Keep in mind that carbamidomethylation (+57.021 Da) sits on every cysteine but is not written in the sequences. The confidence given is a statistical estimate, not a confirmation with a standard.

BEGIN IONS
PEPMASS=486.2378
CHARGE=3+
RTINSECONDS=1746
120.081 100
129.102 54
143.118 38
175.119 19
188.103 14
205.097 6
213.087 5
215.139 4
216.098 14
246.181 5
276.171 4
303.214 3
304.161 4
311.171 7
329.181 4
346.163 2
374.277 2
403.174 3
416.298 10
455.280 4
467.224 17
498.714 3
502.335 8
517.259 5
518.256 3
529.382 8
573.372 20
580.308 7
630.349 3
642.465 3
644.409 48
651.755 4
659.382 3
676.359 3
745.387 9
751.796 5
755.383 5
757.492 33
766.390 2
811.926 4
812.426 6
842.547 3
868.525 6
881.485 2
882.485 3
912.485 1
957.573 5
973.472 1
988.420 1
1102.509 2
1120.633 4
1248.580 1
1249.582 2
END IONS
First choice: YKHFDWLYER
Confidence: 99%
Competing matches: -
Monoisotopic mass: 1455.6935 Da | Error: -1.3 ppm | Share of listed intensity explained: 28% | Cleavages seen: 5 of 9 | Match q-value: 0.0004 | Protein: Sorting nexin-9 (SNX9, Q9Y5X1) | Neutral mass: 1455.692 Da | Residues whose order the peaks leave open: Y1-D5
Fragment assignments: immonium F (120.081); y1 (175.119); y3 (467.224); y4 (580.308); y2 (304.161); y5 (766.390); b5++ (346.163)

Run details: The sample was prepared from Homo sapiens. The study asks how cells balance plasma membrane budding and late endosome fusion in extracellular vesicle release, following up a CRISPRa screen that identified MARCKSL1 as a regulator of CD63 surface display. These runs are gel bands from TurboID proximity biotinylation pull-downs used to find MARCKSL1 interaction partners in human cells. The protein sample was treated with trypsin for digestion. Fragmentation technique: HCD.